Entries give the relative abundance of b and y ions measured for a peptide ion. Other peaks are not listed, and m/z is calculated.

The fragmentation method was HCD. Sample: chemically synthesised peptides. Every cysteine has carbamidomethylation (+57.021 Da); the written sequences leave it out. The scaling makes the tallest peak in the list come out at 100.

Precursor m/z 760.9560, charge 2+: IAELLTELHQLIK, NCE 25
147.1128/28% [y1]
185.1284/22% [b2]
260.1969/15% [y2]
314.1711/50% [b3]
373.2809/9% [y3]
427.2551/48% [b4]
501.3395/19% [y4]
540.3392/18% [b5]
547.8320/9% [y9²⁺]
574.8192/7% [b10²⁺]
604.3741/28% [y10²⁺]
631.3611/7% [b11²⁺]
638.3984/30% [y5]
641.3868/4% [b6]
668.8954/46% [y11²⁺]
704.4139/43% [y12²⁺]
751.4825/23% [y6]
770.4294/12% [b7]
880.5251/29% [y7]
883.5135/3% [b8]
981.5728/100% [y8]
1020.5724/15% [b9]
1094.6569/53% [y9]
1148.6310/12% [b10]
1207.7408/14% [y10]
1261.7151/18% [b11]
1336.7834/13% [y11]
1374.7991/29% [b12]

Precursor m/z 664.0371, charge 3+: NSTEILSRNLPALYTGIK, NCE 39
147.1128/100% [y1]
159.1128/9% [y3²⁺]
202.0822/50% [b2]
260.1969/20% [y2]
303.1299/8% [b3]
317.2183/45% [y3]
418.2660/63% [y4]
431.7553/10% [y8²⁺]
581.3293/36% [y5]
666.8853/16% [y12²⁺]
694.4134/20% [y6]
723.4274/30% [y13²⁺]
765.4505/19% [y7]
779.9694/19% [y14²⁺]
844.4907/10% [y15²⁺]
862.5033/58% [y8]
895.0145/12% [y16²⁺]
901.4738/15% [b8]
1015.5167/25% [b9]

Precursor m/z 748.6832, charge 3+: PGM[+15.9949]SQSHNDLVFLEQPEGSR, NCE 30
155.0815/5% [b2]
175.1190/5% [y1]
262.1510/1% [y2]
273.1375/9% [y5²⁺]
302.1169/5% [b3]
319.1725/13% [y3]
371.1529/3% [b7²⁺]
389.1489/2% [b4]
401.6881/2% [y7²⁺]
428.1743/7% [b8²⁺]
448.2150/5% [y4]
458.2302/1% [y8²⁺]
485.6878/100% [b9²⁺]
517.2075/2% [b5]
531.7643/3% [y9²⁺]
542.2299/72% [b10²⁺]
545.2678/77% [y5]
591.7640/48% [b11²⁺]
665.2982/20% [b12²⁺]
673.3264/32% [y6]
721.8403/4% [b13²⁺]
741.2985/3% [b7]
786.3616/6% [b14²⁺]
802.3690/55% [y7]
850.3909/2% [b15²⁺]
915.4531/32% [y8]
970.3683/5% [b9]
1062.5215/50% [y9]
1083.4524/9% [b10]
1161.5898/14% [y10]
1182.5208/16% [b11]
1274.6740/3% [y11]
1329.5892/4% [b12]
1389.7009/2% [y12]

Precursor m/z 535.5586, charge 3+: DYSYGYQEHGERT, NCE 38
120.0655/6% [y1]
276.1666/27% [y2]
279.0975/48% [b2]
300.1484/22% [y5²⁺]
364.6697/4% [y6²⁺]
366.1296/11% [b3]
405.2092/10% [y3]
428.6990/12% [y7²⁺]
462.2307/94% [y4]
510.2307/26% [y8²⁺]
538.7414/69% [y9²⁺]
599.2896/100% [y5]
620.2731/20% [y10²⁺]
663.7891/15% [y11²⁺]
728.3322/67% [y6]
856.3907/48% [y7]
1019.4541/12% [y8]
1076.4756/46% [y9]

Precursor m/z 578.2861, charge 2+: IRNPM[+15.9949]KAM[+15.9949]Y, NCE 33
182.0812/34% [y1]
270.1924/42% [b2]
329.1166/81% [y2]
384.2354/43% [b3]
414.2314/100% [b7²⁺]
487.7491/92% [b8²⁺]
628.3235/66% [b5]
756.4185/47% [b6]
827.4556/47% [b7]

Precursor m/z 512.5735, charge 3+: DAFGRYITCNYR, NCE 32
175.1190/5% [y1]
187.0713/11% [b2]
306.6316/1% [y4²⁺]
334.1397/1% [b3]
338.1823/2% [y2]
357.1554/1% [y5²⁺]
452.2252/6% [y3]
547.2623/3% [b5]
573.2797/2% [y8²⁺]
601.7904/44% [y9²⁺]
612.2559/12% [y4]
675.3246/100% [y10²⁺]
710.3256/4% [b6]
710.8431/4% [y11²⁺]
713.3035/16% [y5]
823.4097/2% [b7]
826.3876/2% [y6]
924.4574/1% [b8]
989.4509/3% [y7]